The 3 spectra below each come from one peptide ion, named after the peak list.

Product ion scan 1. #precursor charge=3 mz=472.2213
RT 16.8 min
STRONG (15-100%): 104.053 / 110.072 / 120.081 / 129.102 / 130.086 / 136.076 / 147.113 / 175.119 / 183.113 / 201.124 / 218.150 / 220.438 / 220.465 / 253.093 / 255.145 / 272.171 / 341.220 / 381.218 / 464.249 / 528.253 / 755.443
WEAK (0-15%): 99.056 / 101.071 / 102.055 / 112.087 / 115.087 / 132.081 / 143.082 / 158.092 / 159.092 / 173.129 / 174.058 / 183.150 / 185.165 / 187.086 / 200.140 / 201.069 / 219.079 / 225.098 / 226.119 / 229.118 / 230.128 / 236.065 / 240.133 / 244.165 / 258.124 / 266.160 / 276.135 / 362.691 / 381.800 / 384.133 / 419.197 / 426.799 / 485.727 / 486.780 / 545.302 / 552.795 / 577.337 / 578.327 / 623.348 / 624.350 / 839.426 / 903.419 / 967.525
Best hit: MDHKFDLM[Oxidation]YAK (99%)
Chemical formula: C63H95N15O18S2
Calculated monoisotopic mass: 1413.6421 Da
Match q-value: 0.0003
Taxon: Toxoplasma gondii
Ion assignments:
mz,ion
104.053,M immonium
110.072,H immonium
120.081,F immonium
129.102,y1-H2O
130.086,y1-NH3
136.076,Y immonium
147.113,y1
200.140,y2-H2O
201.124,y2-NH3
218.150,y2
219.079,a2
381.218,y3
384.133,b3
464.249,y4-CH4SO
528.253,y4
577.337,y5-CH4SO
839.426,y7-CH4SO
903.419,y7
967.525,y8-CH4SO

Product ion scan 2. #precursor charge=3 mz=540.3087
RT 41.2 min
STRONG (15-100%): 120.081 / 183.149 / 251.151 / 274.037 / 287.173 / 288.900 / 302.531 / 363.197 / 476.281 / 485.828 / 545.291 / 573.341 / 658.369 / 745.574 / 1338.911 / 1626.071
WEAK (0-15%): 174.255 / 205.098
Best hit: LHFFLIGFAPLTSR (90%)
Chemical formula: C80H119N19O17
Calculated monoisotopic mass: 1617.9031 Da
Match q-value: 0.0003
Taxon: Toxoplasma gondii
Ion assignments:
mz,ion
120.081,F immonium
205.098,int. GF
251.151,b2
287.173,y5^2
363.197,y3
476.281,y4
545.291,b4
573.341,y5
658.369,b5

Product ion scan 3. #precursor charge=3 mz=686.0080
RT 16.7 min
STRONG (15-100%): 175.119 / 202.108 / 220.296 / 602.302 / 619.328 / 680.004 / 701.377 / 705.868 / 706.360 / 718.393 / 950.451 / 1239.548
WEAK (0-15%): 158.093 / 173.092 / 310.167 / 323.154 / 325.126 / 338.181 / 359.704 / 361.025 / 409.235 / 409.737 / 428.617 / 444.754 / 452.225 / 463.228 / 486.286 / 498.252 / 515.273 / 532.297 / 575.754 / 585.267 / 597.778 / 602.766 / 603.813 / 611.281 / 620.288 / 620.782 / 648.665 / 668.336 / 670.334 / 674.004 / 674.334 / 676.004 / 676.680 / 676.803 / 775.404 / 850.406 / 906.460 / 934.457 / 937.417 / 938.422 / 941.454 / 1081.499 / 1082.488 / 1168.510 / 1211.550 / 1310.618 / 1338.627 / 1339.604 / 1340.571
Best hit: GGGGGGFRGFSSGSAVVSGGSRR (90%)
Chemical formula: C84H134N32O29
Calculated monoisotopic mass: 2054.9994 Da
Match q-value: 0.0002
Taxon: Homo sapiens
Ion assignments:
mz,ion
158.093,y1-NH3
175.119,y1
310.167,y6^2
325.126,b6-H2O
359.704,y7^2
409.235,y8^2
444.754,y9^2
515.273,y5-NH3
532.297,y5
575.754,b14-H2O^2
602.302,y6-NH3
603.813,y13^2
611.281,b15-H2O^2
619.328,y6
620.288,b15^2
668.336,y14-H2O^2
680.004,precursor-H2O^3
701.377,y7-NH3
705.868,y15^2
718.393,y7
775.404,y16-NH3^2
850.406,b10
934.457,y20-NH3^2
937.417,b11
938.422,b11+i
941.454,b22^2
1081.499,b13
1168.510,b14
1211.550,a15
1239.548,b15
1338.627,b16

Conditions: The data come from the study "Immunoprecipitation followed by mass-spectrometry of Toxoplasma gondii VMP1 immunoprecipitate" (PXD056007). The specimen is from Toxoplasma gondii RH. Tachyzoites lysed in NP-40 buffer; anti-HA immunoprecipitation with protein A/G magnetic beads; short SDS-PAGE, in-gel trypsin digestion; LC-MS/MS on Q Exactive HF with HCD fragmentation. Proteins were subjected to digestion with trypsin. Acquired on Q Exactive HF with HCD.